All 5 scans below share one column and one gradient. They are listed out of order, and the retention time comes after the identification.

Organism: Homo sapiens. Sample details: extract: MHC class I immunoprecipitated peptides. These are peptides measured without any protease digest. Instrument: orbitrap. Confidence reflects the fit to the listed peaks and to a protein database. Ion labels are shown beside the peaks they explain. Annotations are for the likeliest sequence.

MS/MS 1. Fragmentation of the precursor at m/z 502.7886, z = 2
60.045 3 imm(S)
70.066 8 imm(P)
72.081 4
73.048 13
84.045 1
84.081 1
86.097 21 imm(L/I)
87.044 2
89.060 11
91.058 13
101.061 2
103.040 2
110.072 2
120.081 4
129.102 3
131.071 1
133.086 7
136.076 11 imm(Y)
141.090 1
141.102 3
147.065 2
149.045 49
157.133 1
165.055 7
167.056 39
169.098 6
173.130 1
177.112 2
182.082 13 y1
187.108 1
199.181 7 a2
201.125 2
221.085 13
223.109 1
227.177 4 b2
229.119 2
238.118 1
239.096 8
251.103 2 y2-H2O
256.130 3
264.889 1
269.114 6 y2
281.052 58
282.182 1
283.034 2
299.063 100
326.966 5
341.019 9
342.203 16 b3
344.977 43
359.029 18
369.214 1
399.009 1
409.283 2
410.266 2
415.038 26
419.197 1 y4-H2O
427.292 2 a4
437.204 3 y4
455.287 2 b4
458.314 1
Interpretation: LLDLLPASY (near certain, 99%)
tR = 98.3 min

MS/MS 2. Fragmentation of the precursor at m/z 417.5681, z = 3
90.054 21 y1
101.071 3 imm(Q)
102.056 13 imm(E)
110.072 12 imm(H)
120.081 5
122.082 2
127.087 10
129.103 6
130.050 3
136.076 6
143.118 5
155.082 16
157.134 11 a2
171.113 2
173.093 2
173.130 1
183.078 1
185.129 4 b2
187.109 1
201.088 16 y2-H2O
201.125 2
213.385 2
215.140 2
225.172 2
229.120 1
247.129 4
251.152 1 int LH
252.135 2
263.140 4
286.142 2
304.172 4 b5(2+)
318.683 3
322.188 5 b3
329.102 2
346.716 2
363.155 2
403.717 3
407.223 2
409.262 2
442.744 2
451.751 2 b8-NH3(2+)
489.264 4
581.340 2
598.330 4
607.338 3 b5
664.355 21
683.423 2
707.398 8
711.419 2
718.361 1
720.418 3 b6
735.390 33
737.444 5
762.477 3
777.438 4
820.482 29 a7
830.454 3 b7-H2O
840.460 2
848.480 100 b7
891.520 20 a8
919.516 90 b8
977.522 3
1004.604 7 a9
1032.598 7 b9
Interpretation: ALHERIQALEA (near certain, 99%)
tR = 50.3 min

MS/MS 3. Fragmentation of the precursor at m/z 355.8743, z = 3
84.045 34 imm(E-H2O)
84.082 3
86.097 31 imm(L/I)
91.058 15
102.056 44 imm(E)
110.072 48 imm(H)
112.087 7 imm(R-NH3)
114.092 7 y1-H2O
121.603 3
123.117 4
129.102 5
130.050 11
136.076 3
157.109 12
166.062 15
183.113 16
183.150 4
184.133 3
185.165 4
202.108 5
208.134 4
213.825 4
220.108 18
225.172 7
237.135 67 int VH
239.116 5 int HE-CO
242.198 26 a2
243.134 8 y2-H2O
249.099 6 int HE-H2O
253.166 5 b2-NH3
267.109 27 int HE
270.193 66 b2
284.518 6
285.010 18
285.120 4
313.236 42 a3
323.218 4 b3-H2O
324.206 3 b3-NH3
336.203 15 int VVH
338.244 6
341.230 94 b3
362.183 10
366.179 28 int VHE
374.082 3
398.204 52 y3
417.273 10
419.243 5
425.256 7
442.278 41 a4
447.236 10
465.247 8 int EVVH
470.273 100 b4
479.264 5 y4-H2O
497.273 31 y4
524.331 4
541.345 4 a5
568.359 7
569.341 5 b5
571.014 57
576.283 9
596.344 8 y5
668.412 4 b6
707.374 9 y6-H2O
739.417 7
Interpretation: RLAEVVHEL (near certain, 99%)
tR = 55.2 min

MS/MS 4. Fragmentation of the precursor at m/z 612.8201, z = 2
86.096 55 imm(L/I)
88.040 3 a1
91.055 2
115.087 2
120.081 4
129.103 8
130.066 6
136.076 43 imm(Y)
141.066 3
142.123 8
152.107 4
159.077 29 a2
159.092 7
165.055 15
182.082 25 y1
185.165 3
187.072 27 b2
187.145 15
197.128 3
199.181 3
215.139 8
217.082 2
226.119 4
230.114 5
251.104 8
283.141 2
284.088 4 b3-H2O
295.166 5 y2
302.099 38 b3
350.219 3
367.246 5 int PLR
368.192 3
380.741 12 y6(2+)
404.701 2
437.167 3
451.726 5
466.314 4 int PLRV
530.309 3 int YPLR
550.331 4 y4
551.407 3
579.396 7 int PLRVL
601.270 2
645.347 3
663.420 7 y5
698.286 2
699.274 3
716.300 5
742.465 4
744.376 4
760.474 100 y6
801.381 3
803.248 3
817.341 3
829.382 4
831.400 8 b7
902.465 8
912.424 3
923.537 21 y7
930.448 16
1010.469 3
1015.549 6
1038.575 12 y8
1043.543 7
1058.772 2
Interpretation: DADYPLRVLY (near certain, 99%)
tR = 85.1 min

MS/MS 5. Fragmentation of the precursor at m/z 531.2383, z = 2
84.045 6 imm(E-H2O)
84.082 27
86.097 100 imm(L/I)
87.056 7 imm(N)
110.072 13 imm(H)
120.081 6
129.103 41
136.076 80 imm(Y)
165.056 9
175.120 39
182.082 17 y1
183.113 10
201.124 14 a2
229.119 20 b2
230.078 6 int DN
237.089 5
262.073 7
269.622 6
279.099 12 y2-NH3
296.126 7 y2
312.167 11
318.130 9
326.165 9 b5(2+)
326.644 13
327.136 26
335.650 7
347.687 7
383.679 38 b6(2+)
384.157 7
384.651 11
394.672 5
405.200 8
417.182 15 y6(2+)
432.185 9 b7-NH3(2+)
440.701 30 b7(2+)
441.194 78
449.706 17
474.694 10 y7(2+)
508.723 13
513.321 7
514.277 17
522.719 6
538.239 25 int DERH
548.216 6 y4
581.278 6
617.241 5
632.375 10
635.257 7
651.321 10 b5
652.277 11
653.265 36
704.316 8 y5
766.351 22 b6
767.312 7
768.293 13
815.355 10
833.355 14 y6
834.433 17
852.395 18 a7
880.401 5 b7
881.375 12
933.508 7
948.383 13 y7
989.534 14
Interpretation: LDERHDNY (near certain, 99%)
tR = 35.9 min